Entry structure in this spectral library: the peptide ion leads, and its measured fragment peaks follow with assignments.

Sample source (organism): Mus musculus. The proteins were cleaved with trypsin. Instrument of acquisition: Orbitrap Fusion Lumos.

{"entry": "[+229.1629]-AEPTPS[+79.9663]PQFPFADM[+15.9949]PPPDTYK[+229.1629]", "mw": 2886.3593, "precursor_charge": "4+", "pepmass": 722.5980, "ms2": [[120.081, 15, "imm(F)"], [167.081, 10], [167.118, 5, "int(PP-28)"], [178.323, 15], [195.076, 6], [195.113, 5, "int(PP)"], [213.087, 6, "int(PD)"], [217.133, 18, "int(FP-28)"], [226.119, 8, "int(PQ)"], [230.170, 21, "tag ion"], [236.139, 4], [245.128, 15, "int(FP)"], [263.070, 11, "int(DM[+15.9949])"], [265.058, 3, "int(PS[+79.9663])"], [273.212, 3, "a1"], [281.161, 4], [291.676, 4], [301.207, 9, "b1"], [310.140, 5, "int(PPD)"], [316.166, 12, "int(PFA)"], [323.135, 12], [334.107, 11, "int(ADM[+15.9949])"], [334.140, 4, "int(FAD)"], [376.276, 36, "y1"], [380.256, 4], [392.194, 13, "int(FPF)"], [402.255, 5, "a2"], [407.193, 9, "int(PPPD)"], [417.732, 5, "y5-18(2+)"], [423.240, 5], [426.737, 18, "y5(2+)"], [430.250, 40, "b2"], [431.193, 50, "int(PFAD)"], [432.245, 6], [437.237, 10], [445.750, 7], [446.243, 14], [454.756, 7], [466.258, 9, "y6-18(2+)"], [467.239, 4], [475.263, 87, "y6(2+)"], [481.236, 6], [481.737, 8], [486.235, 7], [489.360, 4], [490.170, 4, "int(PS[+79.9663]PQ)"], [494.739, 4], [501.266, 12], [510.272, 29], [511.268, 7], [514.230, 15], [514.784, 5, "y7-18(2+)"], [523.789, 76, "y7(2+)"], [527.303, 9, "b3"], [539.262, 10], [539.339, 20, "y2"], [550.255, 5], [569.809, 8], [574.801, 8], [578.228, 22, "int(PFADM[+15.9949])"], [578.261, 10], [583.806, 30], [584.324, 10], [600.355, 21, "a4"], [608.310, 5], [610.340, 12, "b4-18"], [611.282, 4], [628.351, 100, "b4"], [632.332, 7], [637.239, 4, "int(PS[+79.9663]PQF)"], [640.387, 43, "y3"], [673.906, 11], [700.907, 4], [702.368, 4], [703.371, 4], [705.867, 6], [713.893, 4], [725.297, 6], [755.414, 20, "y4"], [766.429, 5], [776.415, 7], [780.401, 9], [783.383, 3], [794.424, 20, "b6-98"], [816.454, 3], [834.456, 10, "y5-18"], [852.466, 81, "y5"], [864.412, 4], [931.509, 8, "y6-18"], [945.510, 6], [948.511, 3], [949.519, 71, "y6"], [971.583, 5], [1019.536, 19, "b8-98"], [1028.562, 4, "y7-18"], [1046.572, 41, "y7"], [1138.608, 7], [1148.593, 4], [1166.604, 23, "b9-98"], [1264.581, 3, "b9"]]}
Reliability: near certain

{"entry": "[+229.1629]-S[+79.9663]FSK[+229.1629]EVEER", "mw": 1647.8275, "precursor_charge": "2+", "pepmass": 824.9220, "ms2": [[173.150, 6], [175.119, 4, "y1"], [175.156, 3], [176.160, 6], [178.325, 1], [230.170, 5, "tag ion"], [304.162, 7, "y2"], [532.273, 3, "y4"], [626.840, 2, "y8(2+)"], [688.357, 4], [689.861, 4], [697.882, 3], [745.917, 4], [754.922, 5], [760.928, 1], [761.935, 2], [766.928, 4], [767.420, 6], [775.932, 100, "parent-98(2+)"], [784.938, 17], [847.485, 2], [1019.592, 1, "b5-98"], [1247.703, 3, "b7-98"], [1252.672, 1, "y8"], [1321.693, 3], [1375.704, 6], [1378.714, 5], [1392.729, 3], [1393.730, 5], [1395.741, 3], [1396.737, 3]]}
Reliability: near certain

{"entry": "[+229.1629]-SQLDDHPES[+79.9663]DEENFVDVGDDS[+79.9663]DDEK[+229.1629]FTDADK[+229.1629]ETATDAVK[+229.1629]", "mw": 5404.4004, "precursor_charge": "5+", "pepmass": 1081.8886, "ms2": [[110.071, 20, "imm(H)"], [173.149, 6], [176.160, 4], [178.326, 25], [188.159, 6], [227.102, 9, "int(PE)"], [230.170, 66, "tag ion"], [248.180, 10], [317.202, 7, "b1"], [376.276, 39, "y1"], [411.151, 14], [445.261, 9, "b2"], [449.235, 15], [463.233, 17, "b6(2+)"], [475.343, 5, "y2"], [540.193, 5], [546.381, 33, "y3"], [558.344, 6, "b3"], [576.280, 13, "b8(2+)"], [610.790, 8, "b9-98(2+)"], [661.407, 8, "y4"], [668.304, 21, "b10-98(2+)"], [669.235, 8], [673.372, 38, "b4"], [690.397, 5], [710.924, 34, "y9(2+)"], [717.293, 5, "b10(2+)"], [718.828, 6], [732.827, 10, "b11-98(2+)"], [762.460, 7, "y5"], [781.812, 6, "b11(2+)"], [783.279, 6], [788.399, 100, "b5"], [797.348, 9, "b12-98(2+)"], [803.957, 28, "y11(2+)"], [806.357, 5], [813.785, 7], [819.455, 20, "y16(3+)"], [833.492, 7, "y6"], [845.363, 5], [854.369, 20, "b13-98(2+)"], [857.798, 18, "y17(3+)"], [861.971, 5], [896.469, 7], [897.463, 24, "a6"], [903.355, 11, "b13(2+)"], [905.900, 5], [907.448, 9, "b6-18"], [911.999, 5, "y13(2+)"], [913.906, 8], [919.148, 6], [925.458, 90, "b6"], [927.903, 20, "b14-98(2+)"], [930.349, 7], [934.540, 12, "y7"], [951.478, 5], [952.143, 5], [957.489, 13], [985.530, 7, "y14(2+)"], [1010.904, 10], [1014.838, 8], [1016.907, 35], [1022.910, 22], [1025.946, 4], [1031.520, 5], [1034.951, 11, "b16-98(2+)"], [1039.290, 4], [1039.495, 10], [1039.896, 8], [1042.898, 15], [1043.099, 8], [1043.297, 18], [1043.546, 8], [1043.866, 5], [1045.576, 4, "y8-18"], [1047.496, 5, "y22(3+)"], [1047.861, 7], [1048.193, 24], [1049.558, 16], [1049.939, 14], [1053.864, 5], [1059.083, 4], [1059.285, 5], [1062.492, 14], [1062.896, 5], [1063.586, 5, "y8"], [1067.505, 4], [1067.887, 6], [1072.010, 4], [1072.257, 12], [1072.507, 12], [1086.203, 8], [1086.537, 23], [1119.200, 5], [1119.558, 15], [1151.543, 6, "b8"], [1168.586, 5], [1190.516, 5], [1206.598, 4], [1445.797, 5]]}
Reliability: very likely
Competing matches: [+229.1629]-SQLDDHPES[+79.9663]DEENFVDVGDDSDDEK[+229.1629]FT[+79.9663]DADK[+229.1629]ETATDAVK[+229.1629] - long shot

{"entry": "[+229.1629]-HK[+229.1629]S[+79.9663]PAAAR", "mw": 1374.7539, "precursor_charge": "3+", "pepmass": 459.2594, "ms2": [[110.071, 1, "imm(H)"], [112.087, 2, "imm(R-17)"], [115.087, 1], [149.045, 2], [155.126, 2], [158.092, 4, "y1-17"], [158.136, 2], [159.133, 2], [169.097, 1], [173.150, 3], [175.119, 14, "y1"], [175.156, 2], [176.160, 4], [178.324, 3], [186.153, 1], [188.160, 2], [214.139, 2], [221.084, 2], [225.043, 3], [229.129, 2, "y2-17"], [230.170, 24, "tag ion"], [239.095, 1], [240.134, 2, "int(PAA)"], [246.156, 1, "y2"], [247.197, 4], [248.181, 4], [288.193, 2], [299.062, 2], [300.167, 2, "y3-17"], [317.193, 2, "y3"], [339.234, 3, "a1"], [348.750, 4], [362.747, 7, "b2(2+)"], [367.229, 5, "b1"], [384.268, 2], [391.925, 2], [392.260, 3], [394.577, 5], [396.756, 2], [397.258, 41, "b3-98(2+)"], [399.292, 2], [406.263, 7], [410.946, 1], [414.605, 2], [417.268, 1], [420.278, 9], [420.612, 10], [426.283, 4], [426.599, 58, "parent-98(3+)"], [432.268, 3], [432.603, 100], [445.298, 1], [452.937, 1], [456.285, 6, "y7-98(2+)"], [465.290, 3], [467.305, 3], [468.257, 2, "y5-17"], [470.283, 1], [476.311, 1], [481.303, 6, "b5-98(2+)"], [485.283, 29, "y5"], [490.308, 4], [502.824, 3], [511.829, 2], [516.821, 7, "b6-98(2+)"], [523.347, 2], [524.814, 5], [525.826, 8], [530.291, 2, "b5(2+)"], [533.820, 3], [542.814, 1], [545.820, 1], [547.347, 2], [551.352, 2], [551.819, 2], [552.346, 1], [552.853, 2], [553.325, 2], [554.305, 3, "y6-98"], [560.333, 9], [560.832, 15], [562.336, 11], [567.330, 1], [569.338, 7], [569.838, 12], [572.315, 1], [574.830, 2], [575.332, 2], [576.335, 2], [609.821, 1], [635.382, 2], [636.382, 2], [638.391, 1], [639.391, 2], [961.531, 2], [963.529, 2], [967.553, 2], [969.545, 2], [981.539, 2], [985.564, 1]]}
Reliability: near certain

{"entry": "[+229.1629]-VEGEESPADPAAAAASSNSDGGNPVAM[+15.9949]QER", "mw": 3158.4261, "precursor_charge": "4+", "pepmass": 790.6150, "ms2": [[102.055, 7, "imm(E)"], [141.102, 15], [169.097, 28], [169.133, 12], [175.119, 18, "y1"], [178.327, 6], [199.108, 6], [202.082, 8], [214.119, 10, "int(AAA)"], [230.170, 36, "tag ion"], [240.134, 33, "int(PAA)"], [242.150, 7], [247.197, 6], [248.181, 19], [249.052, 24], [283.177, 6], [284.124, 85, "int(PAD)"], [301.243, 6, "a1"], [304.162, 6, "y2"], [311.171, 17, "int(NPV)"], [324.083, 6], [329.239, 13, "b1"], [355.162, 7, "int(ADPA)"], [367.161, 16], [371.156, 10, "int(SPAD)"], [376.276, 19], [382.209, 16, "int(NPVA)"], [385.172, 13, "int(ESPA)"], [421.709, 7], [423.711, 30, "y7(2+)"], [426.199, 6], [432.220, 14, "y3"], [453.246, 10, "int(PAAAAA)"], [458.282, 17, "b2"], [459.279, 6], [480.246, 16], [515.258, 10, "y4-64"], [515.302, 8, "b3"], [526.273, 6], [563.267, 9], [579.255, 16, "y4"], [579.315, 9], [586.295, 31, "y5-64"], [616.349, 10, "a4"], [620.798, 18], [629.383, 9], [644.346, 33, "b4"], [647.313, 6], [650.293, 51, "y5"], [656.317, 21], [656.819, 22], [685.367, 9, "y6-64"], [691.836, 14], [693.381, 27], [705.907, 6], [711.389, 6], [727.358, 16], [728.332, 6], [732.884, 9], [732.926, 8], [733.385, 10], [741.890, 46], [741.930, 16], [745.394, 10, "a5"], [747.915, 7], [748.416, 8], [749.361, 11, "y6"], [750.891, 11], [751.430, 8], [755.404, 6], [768.903, 6], [773.388, 66, "b5"], [781.866, 8], [781.907, 9], [782.417, 57, "y7-64"], [783.935, 9], [799.372, 10], [814.414, 11], [832.426, 15, "a6"], [842.409, 34, "b6-18"], [846.414, 76, "y7"], [860.420, 100, "b6"], [886.402, 58], [896.459, 7, "y8-64"], [933.457, 12], [960.454, 7, "y8"], [985.471, 19], [997.490, 6], [997.989, 9], [1010.503, 19, "b8-18"], [1028.511, 28, "b8"], [1045.534, 6], [1074.502, 9, "y10"], [1075.503, 9, "y10 iso1"], [1090.529, 15], [1091.533, 20], [1098.555, 6], [1125.529, 19, "b9-18"], [1143.537, 83, "b9"], [1213.572, 8]]}
Reliability: near certain

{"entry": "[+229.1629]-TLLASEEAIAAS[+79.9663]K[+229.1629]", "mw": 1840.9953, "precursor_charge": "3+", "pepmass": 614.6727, "ms2": [[102.055, 21, "imm(E)"], [110.071, 3], [115.087, 3], [120.081, 5], [155.081, 3], [157.133, 7, "int(LA-28)"], [169.097, 3], [173.092, 5, "int(EA-28)"], [173.149, 3], [175.119, 4], [176.159, 3], [178.323, 17], [185.128, 6, "int(LA)"], [195.113, 5], [197.128, 3], [199.071, 10, "int(SE-18)"], [201.087, 5, "int(EA)"], [201.123, 3], [217.082, 9, "int(SE)"], [223.152, 4, "y2-98(2+)"], [230.170, 36, "tag ion"], [241.082, 6, "int(EE-18)"], [248.181, 4], [258.671, 9, "y3-98(2+)"], [259.092, 14, "int(EE)"], [266.150, 3], [272.668, 3], [294.189, 8, "y4-98(2+)"], [307.659, 3, "y3(2+)"], [314.715, 5], [328.114, 5, "int(SEE-18)"], [331.218, 5, "b1"], [343.178, 8, "y4(2+)"], [343.254, 4], [346.124, 11, "int(SEE)"], [349.226, 14], [358.231, 3], [376.276, 40, "y1"], [386.260, 4], [395.912, 4], [413.747, 28], [415.797, 4], [417.162, 5, "int(ASEE)"], [422.753, 7], [427.287, 3], [444.301, 15, "b2"], [445.297, 44, "y2-98"], [447.312, 5], [459.240, 4], [463.308, 7], [469.264, 3], [473.292, 10], [478.268, 5], [485.328, 8], [487.274, 19], [489.360, 3], [500.316, 4], [504.242, 6], [516.334, 100, "y3-98"], [522.792, 4], [534.345, 3], [543.274, 18, "y2"], [549.667, 16], [557.386, 34, "b3"], [559.328, 7], [565.374, 8], [569.361, 5], [572.323, 3], [574.379, 3], [582.352, 5], [586.374, 6], [587.371, 100, "y4-98"], [593.366, 22], [605.381, 5], [619.268, 5], [628.423, 64, "b4"], [685.348, 16, "y4"], [690.305, 7], [691.426, 10], [697.444, 20, "b5-18"], [700.455, 21, "y5-98"], [715.455, 35, "b5"], [771.493, 7, "y6-98"], [775.471, 6], [798.433, 3, "y5"], [816.502, 4, "a6"], [823.998, 8], [824.499, 9], [826.487, 9, "b6-18"], [844.497, 57, "b6"], [860.408, 3], [945.545, 5, "a7"], [973.539, 62, "b7"], [1016.582, 5, "a8"], [1026.568, 4, "b8-18"], [1028.464, 7], [1044.577, 83, "b8"], [1157.506, 4], [1157.661, 3, "b9"], [1185.721, 4]]}
Reliability: near certain